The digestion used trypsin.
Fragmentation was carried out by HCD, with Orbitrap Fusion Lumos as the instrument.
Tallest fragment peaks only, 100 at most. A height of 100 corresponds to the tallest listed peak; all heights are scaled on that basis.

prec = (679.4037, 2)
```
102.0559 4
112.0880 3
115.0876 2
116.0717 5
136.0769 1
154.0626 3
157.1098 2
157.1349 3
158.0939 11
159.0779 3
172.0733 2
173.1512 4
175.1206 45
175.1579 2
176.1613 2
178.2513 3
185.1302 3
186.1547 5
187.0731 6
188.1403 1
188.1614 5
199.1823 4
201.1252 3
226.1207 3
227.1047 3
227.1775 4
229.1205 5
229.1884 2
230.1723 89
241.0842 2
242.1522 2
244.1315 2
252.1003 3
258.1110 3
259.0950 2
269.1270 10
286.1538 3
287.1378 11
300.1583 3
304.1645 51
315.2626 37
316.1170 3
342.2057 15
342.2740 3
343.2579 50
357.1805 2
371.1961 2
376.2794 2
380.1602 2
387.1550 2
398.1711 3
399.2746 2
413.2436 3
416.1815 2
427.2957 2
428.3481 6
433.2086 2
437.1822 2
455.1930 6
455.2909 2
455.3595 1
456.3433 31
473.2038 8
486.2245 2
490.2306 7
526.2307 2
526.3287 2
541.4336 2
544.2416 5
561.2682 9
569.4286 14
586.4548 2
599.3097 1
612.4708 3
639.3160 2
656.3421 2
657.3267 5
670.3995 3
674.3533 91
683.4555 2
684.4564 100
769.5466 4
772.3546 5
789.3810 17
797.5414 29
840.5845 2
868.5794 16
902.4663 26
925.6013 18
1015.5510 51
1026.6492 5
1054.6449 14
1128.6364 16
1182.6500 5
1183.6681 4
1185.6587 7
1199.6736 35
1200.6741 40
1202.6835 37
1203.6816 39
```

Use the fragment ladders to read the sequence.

Since the precursor at m/z 679.4037 has charge 2+, its neutral mass is 1356.793 Da.

In the y series, reading runs from the C-terminus and begins at water plus a proton (19.018):
y1 175.1206: +156.1028 = R
y2 304.1645: +129.0439 = E
y3 433.2086: +129.0441 = E
y4 490.2306: +57.0220 = G
y5 561.2682: +71.0376 = A
y6 674.3533: +113.0851 = L/I
y7 789.3810: +115.0277 = D
y8 902.4663: +113.0853 = L/I
y9 1015.5510: +113.0847 = L/I
Last y ion to MH+: 342.25 = L/I with the terminal +229.16

b series, N-terminal residue first, counted from a proton (1.007):
b1 343.2579: +342.2506 = L/I with the terminal +229.16
b2 456.3433: +113.0854 = L/I
b3 569.4286: +113.0853 = L/I
b4 684.4564: +115.0278 = D
b5 797.5414: +113.0850 = L/I
b6 868.5794: +71.0380 = A
b7 925.6013: +57.0219 = G
b8 1054.6449: +129.0436 = E
Interval from the last b ion to the full peptide (MH+ less H2O): 285.14 = perhaps E + R, or V + W (order unknown)

matched_peptide = (+229.16)-IILDLAGEER; calculated_mass = 1356.782 Da. The mass differences alone cannot distinguish L from I.

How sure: 0.99
Ions assigned: {"imm. E": 102.0559, "imm. R-NH3": 112.0880, "y1-H2O": 157.1098, "internal-LA-CO": 157.1349, "y1-NH3": 158.0939, "internal-GE-CO": 159.0779, "y1": 175.1206, "internal-LA": 185.1302, "internal-GE": 187.0731, "internal-IL-CO": 199.1823, "internal-LD-CO": 201.1252, "internal-IL": 227.1775, "internal-LD": 229.1205, "cleaved tag": 230.1723, "internal-EE-H2O": 241.0842, "internal-LAG": 242.1522, "internal-AGE": 258.1110, "internal-EE": 259.0950, "y2-H2O": 286.1538, "y2-NH3": 287.1378, "internal-DLA": 300.1583, "y2": 304.1645, "a1": 315.2626, "internal-GEE": 316.1170, "internal-ILD": 342.2057, "b1": 343.2579, "internal-DLAG": 357.1805, "internal-LAGE": 371.1961, "internal-AGEE": 387.1550, "internal-LDLA": 413.2436, "y3-NH3": 416.1815, "a2": 428.3481, "y3": 433.2086, "internal-ILDL": 455.2909, "b2": 456.3433, "y4-NH3": 473.2038, "y4": 490.2306, "a3": 541.4336, "y5-NH3": 544.2416, "y5": 561.2682, "b3": 569.4286, "y6-H2O": 656.3421, "y6-NH3": 657.3267, "parent-H2O++": 670.3995, "y6": 674.3533, "b4": 684.4564, "a5": 769.5466, "y7-NH3": 772.3546, "y7": 789.3810, "b5": 797.5414, "a6": 840.5845, "b6": 868.5794, "y8": 902.4663, "b7": 925.6013, "y9": 1015.5510, "a8": 1026.6492, "b8": 1054.6449}